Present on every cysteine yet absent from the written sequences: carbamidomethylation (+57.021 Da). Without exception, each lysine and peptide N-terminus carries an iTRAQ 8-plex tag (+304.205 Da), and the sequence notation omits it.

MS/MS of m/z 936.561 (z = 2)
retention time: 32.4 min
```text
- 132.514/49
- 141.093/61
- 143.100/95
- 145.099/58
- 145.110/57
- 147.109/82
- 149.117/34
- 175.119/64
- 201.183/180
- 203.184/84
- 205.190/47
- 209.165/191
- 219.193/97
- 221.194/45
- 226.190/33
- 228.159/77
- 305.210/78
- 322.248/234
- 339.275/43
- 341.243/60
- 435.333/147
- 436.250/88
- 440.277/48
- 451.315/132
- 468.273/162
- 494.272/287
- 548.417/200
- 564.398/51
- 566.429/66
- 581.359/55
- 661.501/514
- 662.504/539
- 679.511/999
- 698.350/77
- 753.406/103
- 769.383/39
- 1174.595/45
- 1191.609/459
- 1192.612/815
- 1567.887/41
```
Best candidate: YLGDLSGGQILK
Conf.: good, 90%
Modifications: only the fixed ones
Chemical formula: C71[13C]14H142N20[15N]2O24
Calculated mass: 1871.0978 Da
Neutral mass: 1871.107 Da
Annotated peaks:
whole tag: 305.21
a1: 440.28
y1: 451.32
b1: 468.27
y2: 564.40
b2: 581.36
b4: 753.41

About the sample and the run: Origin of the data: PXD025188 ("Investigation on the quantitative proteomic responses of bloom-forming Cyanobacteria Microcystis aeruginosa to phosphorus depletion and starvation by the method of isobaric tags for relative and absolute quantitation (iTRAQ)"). The sample comes from Microcystis aeruginosa. Sample details: strain: FACHB-905; material: cells; medium: BG-11 with varied phosphorus; time: 7 days; mixed conditions: phosphorus 5.4 mg/L (2 replicates), 0.054 mg/L (3 replicates), 0 mg/L (3 replicates); fraction: SCX fraction 5. The sample was digested using trypsin. The measurements used Q Exactive HF as the mass spectrometer and HCD for fragmentation.